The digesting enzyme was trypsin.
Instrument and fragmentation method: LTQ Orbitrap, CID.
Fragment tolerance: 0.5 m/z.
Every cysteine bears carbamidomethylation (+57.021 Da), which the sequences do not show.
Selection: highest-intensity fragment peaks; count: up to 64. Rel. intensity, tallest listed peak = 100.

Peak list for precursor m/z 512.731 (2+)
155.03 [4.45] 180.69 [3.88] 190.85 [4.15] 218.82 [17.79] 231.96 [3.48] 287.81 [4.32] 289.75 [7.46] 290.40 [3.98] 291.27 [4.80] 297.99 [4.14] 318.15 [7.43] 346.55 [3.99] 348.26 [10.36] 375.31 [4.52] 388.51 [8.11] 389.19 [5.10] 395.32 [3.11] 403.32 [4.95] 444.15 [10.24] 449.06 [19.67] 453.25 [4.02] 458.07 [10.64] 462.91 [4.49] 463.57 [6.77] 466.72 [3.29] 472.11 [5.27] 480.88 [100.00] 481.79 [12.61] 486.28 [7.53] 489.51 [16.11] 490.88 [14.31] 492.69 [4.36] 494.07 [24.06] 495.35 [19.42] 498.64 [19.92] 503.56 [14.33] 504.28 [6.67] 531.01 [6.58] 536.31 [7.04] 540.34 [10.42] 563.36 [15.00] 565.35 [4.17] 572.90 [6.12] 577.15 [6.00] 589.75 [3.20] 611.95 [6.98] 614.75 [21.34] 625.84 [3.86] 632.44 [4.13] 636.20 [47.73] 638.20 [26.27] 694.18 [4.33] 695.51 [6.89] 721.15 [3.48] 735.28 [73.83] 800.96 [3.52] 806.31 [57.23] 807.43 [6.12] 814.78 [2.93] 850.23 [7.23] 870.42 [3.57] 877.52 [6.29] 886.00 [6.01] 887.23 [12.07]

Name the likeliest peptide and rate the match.
1. M[Oxidation]AAVM[Oxidation]NAER: 99%

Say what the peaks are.
y3 (375.31), y5 (636.20), y6 (735.28), y7 (806.31), b2 (218.82), b4 (389.19), b5 (536.31), b7 (721.15), b8 (850.23), y4-NH3 (472.11), precursor-H2O++ (503.56), y7 M+1 (807.43)

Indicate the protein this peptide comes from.
Malonyl CoA-acyl carrier protein transacylase (C8U37_10976, A0A2T5IKG3), residues 129 to 137.

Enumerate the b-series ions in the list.
b2, b4, b5, b7 and b8.

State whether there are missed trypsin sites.
Missed cleavages: none.